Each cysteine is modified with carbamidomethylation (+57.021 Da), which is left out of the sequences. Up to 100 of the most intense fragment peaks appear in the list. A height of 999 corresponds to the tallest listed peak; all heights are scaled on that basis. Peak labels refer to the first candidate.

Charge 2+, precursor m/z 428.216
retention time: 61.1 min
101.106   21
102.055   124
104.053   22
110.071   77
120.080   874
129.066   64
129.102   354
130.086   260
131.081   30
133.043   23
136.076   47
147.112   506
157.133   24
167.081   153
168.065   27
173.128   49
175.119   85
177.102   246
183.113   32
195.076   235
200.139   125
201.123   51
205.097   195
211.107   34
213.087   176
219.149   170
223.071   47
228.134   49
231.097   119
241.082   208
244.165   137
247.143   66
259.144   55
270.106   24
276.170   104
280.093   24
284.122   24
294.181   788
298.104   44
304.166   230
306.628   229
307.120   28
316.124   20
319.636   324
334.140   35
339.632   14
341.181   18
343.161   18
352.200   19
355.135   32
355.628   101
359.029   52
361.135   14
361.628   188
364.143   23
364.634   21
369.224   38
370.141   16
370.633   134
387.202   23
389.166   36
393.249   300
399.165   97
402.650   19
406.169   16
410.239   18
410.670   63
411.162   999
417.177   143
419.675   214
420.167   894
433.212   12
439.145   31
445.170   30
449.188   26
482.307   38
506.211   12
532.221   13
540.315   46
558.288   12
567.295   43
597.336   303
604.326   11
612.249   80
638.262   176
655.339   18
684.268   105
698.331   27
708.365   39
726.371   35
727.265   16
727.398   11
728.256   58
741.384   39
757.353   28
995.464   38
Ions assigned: 101.106 (K immonium), 102.055 (a1), 120.080 (F immonium), 129.102 (y1-H2O), 130.086 (y1-NH3), 147.112 (y1), 231.097 (a2), 241.082 (b2-H2O), 276.170 (y2-H2O), 294.181 (y2), 298.104 (b3-H2O), 304.166 (int GFV), 334.140 (int EGF), 393.249 (y3), 445.170 (b4-H2O), 540.315 (y4), 597.336 (y5), 708.365 (y6-H2O), 726.371 (y6)
Best match: EEGFVFK [0.99]
Explained intensity: 39%
Cleavages seen: 6 of 6
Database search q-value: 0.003
From protein: 1,4-alpha-glucan branching enzyme (g.36444, A0A1B6GZP8)
Location: 160-166
Observed mass: 854.417 Da
Order not fixed by the main ion series: none

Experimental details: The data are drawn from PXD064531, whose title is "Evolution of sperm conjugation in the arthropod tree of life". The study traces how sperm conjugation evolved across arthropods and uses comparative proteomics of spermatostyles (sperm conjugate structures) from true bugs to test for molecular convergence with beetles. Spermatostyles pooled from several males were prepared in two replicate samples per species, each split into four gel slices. The peptides come from proteins digested with trypsin. Which instrument? Orbitrap Fusion Lumos.